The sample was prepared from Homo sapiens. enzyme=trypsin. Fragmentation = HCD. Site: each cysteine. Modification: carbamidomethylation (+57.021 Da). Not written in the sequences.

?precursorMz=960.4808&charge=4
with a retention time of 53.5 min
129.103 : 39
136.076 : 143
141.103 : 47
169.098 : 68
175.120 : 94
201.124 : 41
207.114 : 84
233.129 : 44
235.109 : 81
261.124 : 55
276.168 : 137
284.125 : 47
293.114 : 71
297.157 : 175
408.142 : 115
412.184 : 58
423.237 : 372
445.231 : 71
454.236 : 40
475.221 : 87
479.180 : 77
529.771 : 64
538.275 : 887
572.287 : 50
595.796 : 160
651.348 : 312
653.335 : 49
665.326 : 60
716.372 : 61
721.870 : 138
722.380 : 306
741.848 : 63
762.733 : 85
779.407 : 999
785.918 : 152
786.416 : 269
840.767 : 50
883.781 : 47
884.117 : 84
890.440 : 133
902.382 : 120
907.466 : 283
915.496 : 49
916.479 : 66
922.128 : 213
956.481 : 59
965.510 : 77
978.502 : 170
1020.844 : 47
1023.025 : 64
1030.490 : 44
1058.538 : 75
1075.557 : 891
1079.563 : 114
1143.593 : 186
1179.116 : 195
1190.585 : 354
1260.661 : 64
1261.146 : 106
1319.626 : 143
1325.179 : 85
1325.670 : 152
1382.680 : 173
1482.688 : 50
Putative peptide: ATDVDREDKLWLKPYVDLQAYEDPAQGALDFTR
Est. probability: 99%
Alternatives: none found
Elemental formula: C172H260N44O56 | Calculated monoisotopic mass: 3837.8850 Da | Intensity explained: 85% | Backbone bonds with an ion: 22 of 32 | Taxon: Homo sapiens
Ion assignments: immonium Y 136.076; int PA-CO 141.103; int PA 169.098; y1 175.120; int AY-CO 207.114; int AY 235.109; y4-NH3^2 261.124; y2 276.168; int DPA 284.125; int YE 293.114; int PAQ 297.157; int YED 408.142; int DPAQ 412.184; y3 423.237; y8-H2O^2 445.231; y8^2 454.236; int PYVD 475.221; int AYED 479.180; y10-NH3^2 529.771; b10^2 572.287; y11^2 595.796; y5 651.348; b11^2 665.326; b12^2 721.870; y6 722.380; y13^2 741.848; b19^3 762.733; y7 779.407; b13^2 785.918; b20^3 786.416; b21^3 840.767; b22^3 883.781; b22^3 isotope 884.117; y8-NH3 890.440; b8 902.382; y8 907.466; b23^3 922.128; b16^2 965.510; y9 978.502; b26^3 1020.844; b17^2 1023.025; b9 1030.490; y10-NH3 1058.538; y10 1075.557; b18^2 1079.563; b19^2 1143.593; b20^2 1179.116; y11 1190.585; y12 1319.626; b22^2 1325.179; b22^2 isotope 1325.670; b23^2 1382.680; y13 1482.688